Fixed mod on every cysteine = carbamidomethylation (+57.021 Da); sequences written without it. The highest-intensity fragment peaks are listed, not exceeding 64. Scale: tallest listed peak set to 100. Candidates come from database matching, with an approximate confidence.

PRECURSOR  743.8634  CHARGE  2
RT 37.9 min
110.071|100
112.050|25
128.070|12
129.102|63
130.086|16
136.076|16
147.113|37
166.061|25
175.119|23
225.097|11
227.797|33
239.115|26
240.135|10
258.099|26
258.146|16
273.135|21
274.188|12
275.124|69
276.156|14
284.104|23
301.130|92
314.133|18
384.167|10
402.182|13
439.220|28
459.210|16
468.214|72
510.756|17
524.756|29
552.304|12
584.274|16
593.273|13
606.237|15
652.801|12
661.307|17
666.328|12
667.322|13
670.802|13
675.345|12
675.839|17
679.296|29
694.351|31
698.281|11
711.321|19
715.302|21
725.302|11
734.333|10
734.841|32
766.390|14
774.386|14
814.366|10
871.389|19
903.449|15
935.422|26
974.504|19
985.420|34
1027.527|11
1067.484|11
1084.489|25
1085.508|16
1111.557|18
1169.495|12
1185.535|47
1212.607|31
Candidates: {"HHTHAHVDIYEK": "99%"}
Calculated monoisotopic mass: 1485.7113 Da | Matched intensity: 47% | Backbone bonds with an ion: 11 of 11 | Order not fixed by the main ion series: none
Labelled peaks:
110.071|100 = imm H
112.050|25 = unknown
128.070|12 = unknown
129.102|63 = y1-H2O
130.086|16 = y1-NH3
136.076|16 = imm Y
147.113|37 = y1
166.061|25 = unknown
175.119|23 = unknown
225.097|11 = unknown
227.797|33 = unknown
239.115|26 = internal HT
240.135|10 = unknown
258.099|26 = unknown
258.146|16 = y2-H2O
273.135|21 = unknown
274.188|12 = unknown
275.124|69 = b2
276.156|14 = y2
284.104|23 = unknown
301.130|92 = unknown
314.133|18 = unknown
384.167|10 = unknown
402.182|13 = unknown
439.220|28 = y3
459.210|16 = b8-H2O++
468.214|72 = b8++
510.756|17 = unknown
524.756|29 = b9++
552.304|12 = y4
584.274|16 = b5
593.273|13 = unknown
606.237|15 = unknown
652.801|12 = unknown
661.307|17 = unknown
666.328|12 = y11-H2O++
667.322|13 = y5
670.802|13 = b11++
675.345|12 = y11++
675.839|17 = unknown
679.296|29 = unknown
694.351|31 = unknown
698.281|11 = unknown
711.321|19 = unknown
715.302|21 = unknown
725.302|11 = unknown
734.333|10 = unknown
734.841|32 = unknown
766.390|14 = y6
774.386|14 = unknown
814.366|10 = unknown
871.389|19 = unknown
903.449|15 = y7
935.422|26 = b8
974.504|19 = y8
985.420|34 = unknown
1027.527|11 = unknown
1067.484|11 = unknown
1084.489|25 = unknown
1085.508|16 = unknown
1111.557|18 = y9
1169.495|12 = unknown
1185.535|47 = unknown
1212.607|31 = y10

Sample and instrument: The sample was obtained from Mus musculus. Digestion of the proteins employed trypsin. Mass spectrometer: Orbitrap Exploris 480. Fragmentation method: HCD.